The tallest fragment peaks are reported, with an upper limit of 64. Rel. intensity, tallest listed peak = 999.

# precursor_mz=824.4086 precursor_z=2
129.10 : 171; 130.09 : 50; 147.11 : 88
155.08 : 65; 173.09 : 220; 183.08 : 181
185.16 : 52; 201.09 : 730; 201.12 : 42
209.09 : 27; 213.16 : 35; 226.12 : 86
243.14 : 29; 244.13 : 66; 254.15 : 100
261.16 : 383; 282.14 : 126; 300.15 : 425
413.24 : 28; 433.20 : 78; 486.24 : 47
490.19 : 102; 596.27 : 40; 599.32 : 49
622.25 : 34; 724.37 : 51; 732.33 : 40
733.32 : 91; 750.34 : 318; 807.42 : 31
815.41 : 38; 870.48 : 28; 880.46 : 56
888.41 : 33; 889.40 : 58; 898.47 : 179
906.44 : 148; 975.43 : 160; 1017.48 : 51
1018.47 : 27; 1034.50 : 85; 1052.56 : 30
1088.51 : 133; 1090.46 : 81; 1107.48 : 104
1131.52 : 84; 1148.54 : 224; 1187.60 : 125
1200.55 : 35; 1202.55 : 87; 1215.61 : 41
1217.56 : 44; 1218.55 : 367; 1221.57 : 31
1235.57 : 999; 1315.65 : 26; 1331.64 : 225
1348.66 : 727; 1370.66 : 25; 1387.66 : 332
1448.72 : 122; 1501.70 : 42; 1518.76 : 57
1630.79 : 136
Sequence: EAVLSNQRPGYGDNK (confident, 99%)
Modified residues: none
Intensity explained: 81%
Bonds covered: 12 of 14
Measured neutral mass: 1646.803 Da
Order not shown by the fragments: P9-G10, G12-D13
Fragment annotation: 129.10 [y1-18], 130.09 [y1-17], 147.11 [y1], 155.08 [int. PG], 173.09 [a2], 183.08 [b2-18], 185.16 [int. VL-28], 201.09 [b2], 201.12 [int. LS], 213.16 [int. VL], 243.14 [y2-18], 244.13 [y2-17], 261.16 [y2], 282.14 [b3-18], 300.15 [b3], 413.24 [b4], 433.20 [y4], 486.24 [int. SNQR], 490.19 [int. PGYGD], 596.27 [y5], 724.37 [y13^2], 732.33 [y7-18], 750.34 [y7], 815.41 [precursor-18^2], 870.48 [a8], 880.46 [b8-18], 898.47 [b8], 906.44 [y8], 1017.48 [y9-17], 1034.50 [y9], 1131.52 [y10-17], 1148.54 [y10], 1215.61 [b11], 1217.56 [y11-18], 1218.55 [y11-17], 1235.57 [y11], 1331.64 [y12-17], 1348.66 [y12], 1387.66 [b13], 1501.70 [b14], 1518.76 [y14]

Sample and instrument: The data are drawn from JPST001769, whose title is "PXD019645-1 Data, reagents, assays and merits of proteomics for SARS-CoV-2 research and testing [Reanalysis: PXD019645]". Digestion of the proteins employed trypsin. The measurements were made on Orbitrap Fusion Lumos.